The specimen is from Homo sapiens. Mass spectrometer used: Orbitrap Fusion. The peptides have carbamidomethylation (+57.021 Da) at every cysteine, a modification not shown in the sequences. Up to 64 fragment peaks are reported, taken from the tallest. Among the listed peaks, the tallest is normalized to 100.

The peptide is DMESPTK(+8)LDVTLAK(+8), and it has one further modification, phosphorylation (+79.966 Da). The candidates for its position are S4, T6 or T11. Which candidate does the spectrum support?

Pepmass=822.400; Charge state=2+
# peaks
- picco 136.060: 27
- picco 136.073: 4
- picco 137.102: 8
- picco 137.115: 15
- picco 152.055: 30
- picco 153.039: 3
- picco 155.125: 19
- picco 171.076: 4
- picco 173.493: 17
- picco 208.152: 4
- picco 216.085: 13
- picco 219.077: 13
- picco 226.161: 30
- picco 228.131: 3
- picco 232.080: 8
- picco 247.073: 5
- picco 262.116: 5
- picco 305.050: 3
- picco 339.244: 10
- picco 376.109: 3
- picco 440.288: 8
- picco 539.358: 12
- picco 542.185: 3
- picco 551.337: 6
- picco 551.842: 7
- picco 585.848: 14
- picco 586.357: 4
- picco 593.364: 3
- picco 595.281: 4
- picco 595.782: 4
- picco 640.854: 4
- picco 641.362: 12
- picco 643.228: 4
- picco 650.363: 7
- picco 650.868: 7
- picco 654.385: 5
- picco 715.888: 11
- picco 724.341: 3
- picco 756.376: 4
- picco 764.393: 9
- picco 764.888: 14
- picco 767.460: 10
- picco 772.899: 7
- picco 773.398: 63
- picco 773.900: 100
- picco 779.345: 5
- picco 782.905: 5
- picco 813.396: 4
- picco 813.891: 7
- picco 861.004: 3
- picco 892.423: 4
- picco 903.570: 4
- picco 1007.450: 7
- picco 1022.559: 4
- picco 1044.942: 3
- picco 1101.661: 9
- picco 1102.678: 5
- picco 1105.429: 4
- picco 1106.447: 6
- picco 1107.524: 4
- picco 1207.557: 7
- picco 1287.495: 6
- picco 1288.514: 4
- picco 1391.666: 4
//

y10++ at 551.337 and y10+ at 1101.661 will fit S4 but will not fit T6. A modification at S4 accounts for y5+ at 539.358, y7+ at 767.460 and y10+ at 1101.661, whereas one at T11 does not. The site is S4, that is, DMES(ph)PTK(+8)LDVTLAK(+8).

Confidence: confident, 99%
Ions assigned:
y1-H2O+ 137.115
y1+ 155.125
y2-H2O+ 208.152
a2+ 219.077
y2+ 226.161
b2+ 247.073
y3+ 339.244
b3+ 376.109
y4+ 440.288
y5+ 539.358
b5-H3PO4+ 542.185
y10++ 551.337
y10++ 13C 551.842
y11-H3PO4++ 585.848
y11-H3PO4++ 13C 586.357
b6-H3PO4+ 643.228
y12-H3PO4++ 650.363
y12-H3PO4++ 13C 650.868
y6+ 654.385
y13-H3PO4++ 715.888
y13-NH3++ 756.376
y13++ 764.888
y7+ 767.460
parent-H3PO4++ 773.398
parent-H3PO4++ 13C 773.900
b7-H3PO4+ 779.345
parent-H2O++ 813.396
parent-NH3++ 813.891
b8-H3PO4+ 892.423
y8+ 903.570
b9-H3PO4+ 1007.450
y10+ 1101.661
y10+ 13C 1102.678
b9+ 1105.429
b11-H3PO4+ 1207.557
b11-H2O+ 1287.495
b11-NH3+ 1288.514
b13-H3PO4+ 1391.666